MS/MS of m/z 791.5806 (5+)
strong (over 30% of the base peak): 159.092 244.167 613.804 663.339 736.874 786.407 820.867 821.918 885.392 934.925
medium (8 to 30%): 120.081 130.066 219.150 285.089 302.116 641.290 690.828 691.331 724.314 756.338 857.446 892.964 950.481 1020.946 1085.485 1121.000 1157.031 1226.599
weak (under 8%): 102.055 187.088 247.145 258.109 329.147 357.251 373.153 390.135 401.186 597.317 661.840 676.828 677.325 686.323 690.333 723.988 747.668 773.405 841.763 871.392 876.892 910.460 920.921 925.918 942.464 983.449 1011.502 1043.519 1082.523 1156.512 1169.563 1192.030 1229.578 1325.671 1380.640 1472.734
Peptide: LMNLHAFDHSDVMEEVWDAAAVFVGSATHNNGMLPK - 0.99
Modifications: none
Error: +8.4 ppm
Explained intensity: 86%
Backbone bonds with an ion: 20 of 35
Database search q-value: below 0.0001
Source protein: MBL fold metallo-hydrolase (C3Y92_04040, A0A4P6HJ40)
Position in protein: 286-321
Neutral mass: 3952.867 Da
Order not shown by the fragments: L1-D8, H9-D11, G25-A27, N30-M33, P35-K36
Assignments: {"102.055": "imm E", "120.081": "imm F", "159.092": "imm W", "219.150": "VF-CO internal", "244.167": "y2", "247.145": "VF internal", "258.109": "DAA internal", "302.116": "WD internal", "329.147": "DAAA internal", "357.251": "y3", "373.153": "WDA internal", "390.135": "MEE internal", "401.186": "VWD internal", "613.804": "y12^2+", "641.290": "b11^2+", "663.339": "y13^2+", "690.828": "b12^2+", "691.331": "b12^2+ isotope", "723.988": "b18^3+", "736.874": "y14^2+", "747.668": "b19^3+", "756.338": "b13^2+", "773.405": "y7", "786.407": "y15^2+", "820.867": "b14^2+", "821.918": "y16^2+", "857.446": "y17^2+", "885.392": "b15^2+", "892.964": "y18^2+", "910.460": "y8", "925.918": "b16-H2O^2+", "934.925": "b16^2+", "942.464": "b8", "950.481": "y19^2+", "1011.502": "y9", "1043.519": "y20^2+", "1085.485": "b18^2+", "1121.000": "b19^2+", "1156.512": "b20^2+", "1192.030": "b21^2+", "1226.599": "y12", "1325.671": "y13", "1380.640": "b12", "1472.734": "y14"}

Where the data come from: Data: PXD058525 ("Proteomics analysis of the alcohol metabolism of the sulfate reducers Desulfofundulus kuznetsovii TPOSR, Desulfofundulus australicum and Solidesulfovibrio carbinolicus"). Sample details: material: cells; genotype: wild type; treatment: electron donor: ethanol; dose: 20 mM; medium: sulfate basal medium with cobalt and vitamin B12; time: mid-exponential phase. Peptides were generated by digestion with trypsin. The instrument was Orbitrap Exploris 480, and the fragmentation method was HCD.